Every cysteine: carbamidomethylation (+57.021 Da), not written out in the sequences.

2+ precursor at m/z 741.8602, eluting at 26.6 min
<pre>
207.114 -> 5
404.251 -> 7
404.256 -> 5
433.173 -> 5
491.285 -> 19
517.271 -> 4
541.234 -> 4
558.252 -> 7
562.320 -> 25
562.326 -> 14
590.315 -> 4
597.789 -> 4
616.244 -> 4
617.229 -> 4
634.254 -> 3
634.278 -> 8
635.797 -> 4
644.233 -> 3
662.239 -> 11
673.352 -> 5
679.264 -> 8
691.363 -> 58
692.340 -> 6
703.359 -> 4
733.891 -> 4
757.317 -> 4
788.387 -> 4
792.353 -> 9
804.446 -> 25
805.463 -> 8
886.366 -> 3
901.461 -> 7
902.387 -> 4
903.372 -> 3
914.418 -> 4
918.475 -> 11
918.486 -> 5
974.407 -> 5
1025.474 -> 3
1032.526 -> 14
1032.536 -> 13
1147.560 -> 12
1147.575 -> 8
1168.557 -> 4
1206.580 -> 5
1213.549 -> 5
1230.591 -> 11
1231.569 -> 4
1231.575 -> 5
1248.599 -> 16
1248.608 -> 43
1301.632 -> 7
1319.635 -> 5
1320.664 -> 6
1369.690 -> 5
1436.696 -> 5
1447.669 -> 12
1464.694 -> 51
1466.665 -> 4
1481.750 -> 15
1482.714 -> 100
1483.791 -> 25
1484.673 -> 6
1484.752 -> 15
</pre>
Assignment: YATDNNLEASGISK, 99%
Modifications: none
Elemental formula: C62H99N17O25
Calculated monoisotopic mass: 1481.6998 Da
Bonds covered: 10 of 13
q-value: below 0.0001
Measured neutral mass: 1481.706 Da
Order not fixed by the main ion series: G11-K14
Peaks accounted for: 404.251 y4 | 491.285 y5 | 562.320 y6 | 691.363 y7 | 804.446 y8 | 918.486 y9 | 1032.536 y10 | 1147.560 y11 | 1248.608 y12 | 1319.635 y13 | 679.264 b6 | 792.353 b7 | 673.352 y7-18 | 901.461 y9-17 | 1230.591 y12-18 | 1231.575 y12-17 | 1301.632 y13-18 | 433.173 b4-18 | 662.239 b6-17 | 1231.569 b12-18 | 207.114 a2 | 1482.714 prec

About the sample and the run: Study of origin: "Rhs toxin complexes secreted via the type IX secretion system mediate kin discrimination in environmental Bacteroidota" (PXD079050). The specimen is from Chryseobacterium nematophagum. Experimental condition: material: culture supernatant (secreted proteins); time: overnight culture; extract: TCA precipitation. Digestion protease: trypsin. Instrument = timsTOF HT.